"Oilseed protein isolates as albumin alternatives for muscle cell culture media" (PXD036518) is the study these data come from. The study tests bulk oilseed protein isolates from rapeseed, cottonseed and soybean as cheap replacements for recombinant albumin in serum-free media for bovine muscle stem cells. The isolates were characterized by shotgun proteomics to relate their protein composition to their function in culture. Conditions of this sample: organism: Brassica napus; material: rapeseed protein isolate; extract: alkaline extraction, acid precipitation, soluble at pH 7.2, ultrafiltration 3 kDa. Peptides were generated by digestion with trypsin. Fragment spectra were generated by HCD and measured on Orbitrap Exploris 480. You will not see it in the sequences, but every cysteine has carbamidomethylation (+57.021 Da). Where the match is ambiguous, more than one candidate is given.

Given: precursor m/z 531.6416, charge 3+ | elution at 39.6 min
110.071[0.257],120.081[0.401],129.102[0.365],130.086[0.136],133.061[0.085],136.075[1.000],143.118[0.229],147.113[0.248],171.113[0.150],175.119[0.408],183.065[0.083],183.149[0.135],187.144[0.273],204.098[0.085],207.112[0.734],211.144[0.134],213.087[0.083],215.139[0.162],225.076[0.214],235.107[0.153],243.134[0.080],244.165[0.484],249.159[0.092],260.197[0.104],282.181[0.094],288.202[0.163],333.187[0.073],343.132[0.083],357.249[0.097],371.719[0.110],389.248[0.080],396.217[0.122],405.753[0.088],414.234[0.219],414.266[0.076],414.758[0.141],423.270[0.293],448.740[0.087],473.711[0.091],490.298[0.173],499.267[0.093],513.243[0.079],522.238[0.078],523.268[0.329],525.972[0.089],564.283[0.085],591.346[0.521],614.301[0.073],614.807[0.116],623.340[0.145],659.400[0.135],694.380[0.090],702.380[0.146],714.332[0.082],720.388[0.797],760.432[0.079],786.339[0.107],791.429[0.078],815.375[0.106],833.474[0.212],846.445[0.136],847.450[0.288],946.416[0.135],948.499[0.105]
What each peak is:
175.12 y1 +R
389.25 y3 +LT
490.30 y4 +T
591.35 y5 +T
720.39 y6 +E
833.47 y7 +L
659.40 b5
702.38 y6-H2O
371.72 b6-H2O^2
525.97 precursor-NH3^3
120.08 imm. F
Call: RIKFNTLETTLTR [confident, 99%]
Chemical formula: C70H121N21O21
Mass error: -1.0 ppm
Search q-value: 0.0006
Stretches of unproven order: R1-N5, L11-T12